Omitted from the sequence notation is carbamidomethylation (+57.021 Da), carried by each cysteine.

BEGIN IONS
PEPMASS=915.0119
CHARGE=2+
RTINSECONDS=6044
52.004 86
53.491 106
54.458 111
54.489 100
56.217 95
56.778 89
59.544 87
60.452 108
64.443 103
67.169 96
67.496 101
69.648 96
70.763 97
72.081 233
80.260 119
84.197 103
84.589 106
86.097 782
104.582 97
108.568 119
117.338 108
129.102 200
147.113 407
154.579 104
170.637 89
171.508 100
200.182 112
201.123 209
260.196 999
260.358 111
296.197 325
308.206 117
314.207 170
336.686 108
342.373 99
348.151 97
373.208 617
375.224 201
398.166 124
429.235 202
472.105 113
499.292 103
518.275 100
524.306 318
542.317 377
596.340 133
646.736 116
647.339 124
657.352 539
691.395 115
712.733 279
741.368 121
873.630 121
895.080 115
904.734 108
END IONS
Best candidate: ISILDLQNFKPGQDIK
ID confidence: 0.90
Molecular formula: C83H137N21O25 | Source protein: Aconitate hydratase, mitochondrial (CNAG_01137, J9VL89) | Location: 729-744 | Precursor neutral mass: 1828.009 Da
Assigned peaks: 260.20 (y2), 86.10 (immonium L/I), 657.35 (y6), 147.11 (y1), 542.32 (b5), 296.20 (b3-H2O), 524.31 (b5-H2O), 201.12 (b2), 429.24 (int. SILD), 375.22 (y3), 129.10 (y1-H2O), 314.21 (b3), 398.17 (int. PGQD), 518.28 (int. QNFK)

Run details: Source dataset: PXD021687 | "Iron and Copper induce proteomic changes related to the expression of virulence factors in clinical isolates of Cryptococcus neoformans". Sample source (organism): Cryptococcus neoformans VNI. Digestion was done with trypsin. MS used: Q Exactive HF.